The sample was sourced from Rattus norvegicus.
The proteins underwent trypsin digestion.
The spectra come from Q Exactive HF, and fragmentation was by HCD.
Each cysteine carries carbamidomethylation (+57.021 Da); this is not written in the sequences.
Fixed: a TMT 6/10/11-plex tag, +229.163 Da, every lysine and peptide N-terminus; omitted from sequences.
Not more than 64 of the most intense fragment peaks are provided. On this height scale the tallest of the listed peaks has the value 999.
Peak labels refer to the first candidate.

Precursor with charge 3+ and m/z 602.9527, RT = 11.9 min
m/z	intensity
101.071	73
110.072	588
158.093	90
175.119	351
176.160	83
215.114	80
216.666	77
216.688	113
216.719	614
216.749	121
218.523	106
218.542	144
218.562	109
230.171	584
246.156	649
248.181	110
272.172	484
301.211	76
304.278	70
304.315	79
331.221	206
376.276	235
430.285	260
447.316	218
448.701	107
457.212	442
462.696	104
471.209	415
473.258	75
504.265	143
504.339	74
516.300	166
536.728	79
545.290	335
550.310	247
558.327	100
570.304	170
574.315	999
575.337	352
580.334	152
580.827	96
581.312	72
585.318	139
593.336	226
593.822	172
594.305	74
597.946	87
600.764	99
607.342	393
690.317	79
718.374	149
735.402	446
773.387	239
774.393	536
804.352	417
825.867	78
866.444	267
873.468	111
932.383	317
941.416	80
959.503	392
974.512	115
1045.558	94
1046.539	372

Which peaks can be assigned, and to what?
immonium Q	101.071
immonium H	110.072
tag ion	230.171
y1	376.276
y2-NH3	430.285
y2	447.316
b6-NH3^2+	462.696
b6^2+	471.209
b2	473.258
b7^2+	536.728
b8^2+	600.764
y3	607.342
b4	690.317
y4-NH3	718.374
y4	735.402
b5	804.352
y5	866.444
b6	941.416

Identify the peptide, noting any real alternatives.
NEGCNHMQCAK, confident